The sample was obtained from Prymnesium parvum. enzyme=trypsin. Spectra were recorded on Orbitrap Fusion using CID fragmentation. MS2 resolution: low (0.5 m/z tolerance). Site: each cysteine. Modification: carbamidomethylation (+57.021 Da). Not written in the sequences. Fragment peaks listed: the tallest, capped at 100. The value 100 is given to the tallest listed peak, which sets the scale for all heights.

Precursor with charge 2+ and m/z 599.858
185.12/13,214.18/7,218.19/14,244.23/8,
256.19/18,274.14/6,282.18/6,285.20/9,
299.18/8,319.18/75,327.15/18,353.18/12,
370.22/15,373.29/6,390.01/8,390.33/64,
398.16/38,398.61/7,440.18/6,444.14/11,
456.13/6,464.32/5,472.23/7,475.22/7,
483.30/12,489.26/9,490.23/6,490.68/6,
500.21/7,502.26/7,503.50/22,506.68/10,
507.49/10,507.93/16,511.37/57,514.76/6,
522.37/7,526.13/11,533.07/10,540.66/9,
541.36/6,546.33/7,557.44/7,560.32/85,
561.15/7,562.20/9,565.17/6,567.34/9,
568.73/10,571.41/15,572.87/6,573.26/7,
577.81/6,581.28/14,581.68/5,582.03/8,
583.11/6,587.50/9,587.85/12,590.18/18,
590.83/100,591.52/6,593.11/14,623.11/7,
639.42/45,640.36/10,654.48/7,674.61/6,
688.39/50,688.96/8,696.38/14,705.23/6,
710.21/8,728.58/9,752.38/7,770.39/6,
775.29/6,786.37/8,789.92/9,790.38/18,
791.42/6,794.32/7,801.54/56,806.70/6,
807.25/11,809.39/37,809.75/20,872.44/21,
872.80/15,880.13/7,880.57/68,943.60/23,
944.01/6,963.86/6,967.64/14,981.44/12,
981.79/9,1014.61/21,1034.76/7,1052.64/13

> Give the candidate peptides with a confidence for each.
ALAAALQGIATAK
Assignment confidence: secure

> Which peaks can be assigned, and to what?
m/z 185.12: b2+
m/z 218.19: y2+
m/z 256.19: b3+
m/z 299.18: a4+
m/z 319.18: y3+
m/z 327.15: b4+
m/z 370.22: a5+
m/z 373.29: y4-NH3+
m/z 390.33: y4+
m/z 398.16: b5+
m/z 507.93: y11++
m/z 511.37: b6+
m/z 560.32: y6+
m/z 561.15: y6+ isotope
m/z 590.83: precursor-H2O++
m/z 639.42: b7+
m/z 640.36: b7+ isotope
m/z 688.39: y7+
m/z 696.38: b8+
m/z 801.54: y8+
m/z 809.39: b9+
m/z 872.44: y9+
m/z 880.57: b10+
m/z 943.60: y10+
m/z 1014.61: y11+
m/z 1052.64: b12+

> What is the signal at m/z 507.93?
Identity of m/z 507.93: y11++ - the last 11 residues (AAALQGIATAK), charge 2+.